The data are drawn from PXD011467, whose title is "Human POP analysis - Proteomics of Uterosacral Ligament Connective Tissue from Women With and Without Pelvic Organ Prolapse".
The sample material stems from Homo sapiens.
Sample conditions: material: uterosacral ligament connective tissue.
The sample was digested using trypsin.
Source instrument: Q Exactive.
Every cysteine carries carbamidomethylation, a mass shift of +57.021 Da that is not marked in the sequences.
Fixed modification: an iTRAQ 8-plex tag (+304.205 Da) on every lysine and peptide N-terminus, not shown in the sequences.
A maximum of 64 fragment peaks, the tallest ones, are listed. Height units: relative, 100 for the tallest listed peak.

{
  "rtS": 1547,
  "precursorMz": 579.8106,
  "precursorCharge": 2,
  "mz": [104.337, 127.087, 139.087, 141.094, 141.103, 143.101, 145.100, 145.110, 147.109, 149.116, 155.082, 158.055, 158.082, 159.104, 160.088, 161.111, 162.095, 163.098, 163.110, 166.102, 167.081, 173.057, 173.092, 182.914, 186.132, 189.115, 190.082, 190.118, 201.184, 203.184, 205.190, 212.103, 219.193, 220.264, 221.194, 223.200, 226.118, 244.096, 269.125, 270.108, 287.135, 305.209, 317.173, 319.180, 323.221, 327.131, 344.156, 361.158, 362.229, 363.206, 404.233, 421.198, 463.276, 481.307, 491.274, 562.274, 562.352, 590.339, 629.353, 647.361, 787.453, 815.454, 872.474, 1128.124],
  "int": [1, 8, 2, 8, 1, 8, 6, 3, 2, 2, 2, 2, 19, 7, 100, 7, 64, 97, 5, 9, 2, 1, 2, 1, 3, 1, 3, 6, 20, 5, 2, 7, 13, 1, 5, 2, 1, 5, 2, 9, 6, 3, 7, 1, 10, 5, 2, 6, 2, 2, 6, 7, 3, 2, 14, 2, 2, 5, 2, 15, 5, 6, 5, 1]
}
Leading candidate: GEVGPAGPNG - fairly high
PTMs: only the fixed ones; Calculated monoisotopic mass: 1157.5984 Da; Precursor mass error: +7.2 ppm; Share of listed intensity explained: 16%; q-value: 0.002; Species: Homo sapiens; Neutral mass: 1157.607 Da; Order not shown by the fragments: P5-A6, N9-G10
Assignments: {"b4": 647.361, "b2": 491.274, "y3-NH3": 270.108, "y3": 287.135, "b6": 815.454, "b7": 872.474, "b3": 590.339, "y4-NH3": 327.131, "a6": 787.453, "y2": 190.082, "a2": 463.276, "cleaved tag": 305.209, "b4-H2O": 629.353, "b1": 362.229, "a3": 562.352, "y3-H2O": 269.125, "y4": 344.156, "y2-NH3": 173.057}